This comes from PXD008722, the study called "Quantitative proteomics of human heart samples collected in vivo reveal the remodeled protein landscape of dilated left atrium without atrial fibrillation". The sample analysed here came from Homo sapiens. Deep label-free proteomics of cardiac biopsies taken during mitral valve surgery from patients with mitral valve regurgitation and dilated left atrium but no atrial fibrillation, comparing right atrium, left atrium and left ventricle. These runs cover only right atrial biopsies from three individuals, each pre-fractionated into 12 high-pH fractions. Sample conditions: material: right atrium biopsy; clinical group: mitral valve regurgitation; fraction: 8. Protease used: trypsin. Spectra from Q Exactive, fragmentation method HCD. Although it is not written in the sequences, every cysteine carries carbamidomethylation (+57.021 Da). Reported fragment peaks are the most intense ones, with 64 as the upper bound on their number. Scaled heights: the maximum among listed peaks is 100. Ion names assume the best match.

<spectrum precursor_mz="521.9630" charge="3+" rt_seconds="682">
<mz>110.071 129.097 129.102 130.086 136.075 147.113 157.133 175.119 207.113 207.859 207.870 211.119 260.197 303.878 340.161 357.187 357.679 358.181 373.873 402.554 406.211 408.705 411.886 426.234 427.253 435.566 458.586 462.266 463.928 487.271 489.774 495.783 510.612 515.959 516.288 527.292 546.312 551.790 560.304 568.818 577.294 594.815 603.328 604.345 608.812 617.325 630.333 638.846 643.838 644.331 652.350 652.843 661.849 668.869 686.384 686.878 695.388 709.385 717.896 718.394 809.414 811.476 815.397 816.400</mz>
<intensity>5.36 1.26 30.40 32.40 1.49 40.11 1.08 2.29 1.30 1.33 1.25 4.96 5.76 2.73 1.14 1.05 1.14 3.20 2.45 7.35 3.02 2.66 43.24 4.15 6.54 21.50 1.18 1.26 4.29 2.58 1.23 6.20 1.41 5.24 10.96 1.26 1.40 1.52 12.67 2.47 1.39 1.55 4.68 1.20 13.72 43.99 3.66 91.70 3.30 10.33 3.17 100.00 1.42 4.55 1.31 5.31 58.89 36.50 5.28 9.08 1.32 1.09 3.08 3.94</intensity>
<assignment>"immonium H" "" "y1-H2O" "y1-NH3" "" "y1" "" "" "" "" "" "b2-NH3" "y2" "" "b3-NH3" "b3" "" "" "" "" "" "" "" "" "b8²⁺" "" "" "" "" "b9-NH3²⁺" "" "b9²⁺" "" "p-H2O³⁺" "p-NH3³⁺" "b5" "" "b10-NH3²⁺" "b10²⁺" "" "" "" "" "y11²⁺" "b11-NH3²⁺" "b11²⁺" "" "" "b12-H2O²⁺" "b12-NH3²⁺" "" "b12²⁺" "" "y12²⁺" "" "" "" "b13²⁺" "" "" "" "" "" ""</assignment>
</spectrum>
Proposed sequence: ARELGLGRHENAIK 99%
Modifications: none | Molecular formula: C66H114N24O20 | Intensity explained: 55% | Protein match: Calpain-1 catalytic subunit (CAPN1, P07384) | Protein positions: 23-36 | Neutral mass: 1562.867 Da | Stretches of unproven order: A1-R2, L4-G5, L6-R8